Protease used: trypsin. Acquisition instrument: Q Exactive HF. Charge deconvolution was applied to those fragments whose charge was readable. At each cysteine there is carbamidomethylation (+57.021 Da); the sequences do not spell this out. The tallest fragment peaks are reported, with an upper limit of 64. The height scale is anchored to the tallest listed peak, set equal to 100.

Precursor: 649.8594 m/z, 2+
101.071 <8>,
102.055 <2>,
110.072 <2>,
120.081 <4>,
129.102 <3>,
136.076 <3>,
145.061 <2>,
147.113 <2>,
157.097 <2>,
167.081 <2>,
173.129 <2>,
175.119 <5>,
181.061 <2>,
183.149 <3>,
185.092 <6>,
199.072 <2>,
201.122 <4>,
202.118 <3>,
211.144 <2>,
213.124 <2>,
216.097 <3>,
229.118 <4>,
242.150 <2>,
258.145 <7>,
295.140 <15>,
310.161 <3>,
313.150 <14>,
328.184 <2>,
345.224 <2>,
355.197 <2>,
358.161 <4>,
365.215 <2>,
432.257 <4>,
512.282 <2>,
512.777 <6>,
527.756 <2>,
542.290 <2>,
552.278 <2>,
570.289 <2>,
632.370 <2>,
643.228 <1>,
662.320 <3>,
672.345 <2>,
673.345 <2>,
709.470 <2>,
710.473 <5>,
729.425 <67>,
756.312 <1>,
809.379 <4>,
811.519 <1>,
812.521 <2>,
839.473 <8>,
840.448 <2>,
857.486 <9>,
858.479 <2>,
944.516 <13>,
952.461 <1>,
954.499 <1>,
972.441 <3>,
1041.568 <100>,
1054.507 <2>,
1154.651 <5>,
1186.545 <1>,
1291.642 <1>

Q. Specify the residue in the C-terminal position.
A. Arginine (R).

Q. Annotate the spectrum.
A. 101.071 = immonium Q | 145.061 = b2 | 157.097 = PS-CO internal | 167.081 = PS-H2O internal | 173.129 = SL-CO internal | 175.119 = y1 | 183.149 = LP-CO internal | 185.092 = PS internal | 201.122 = SL internal | 211.144 = LP internal | 216.097 = SQ internal | 258.145 = b3 | 295.140 = PSQ-H2O internal | 313.150 = PSQ internal | 345.224 = y3 | 355.197 = b4 | 365.215 = y7 2+ | 432.257 = y4 | 512.282 = y10-H2O 2+ | 512.777 = y10-NH3 2+ | 542.290 = a6 | 552.278 = b6-H2O | 570.289 = b6 | 632.370 = y6 | 729.425 = y7 | 839.473 = y8-H2O | 840.448 = y8-NH3 | 857.486 = y8 | 944.516 = y9 | 954.499 = b10 | 1041.568 = y10 | 1154.651 = y11

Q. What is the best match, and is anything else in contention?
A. {"SGLPSQPSLSGIR": "confident"}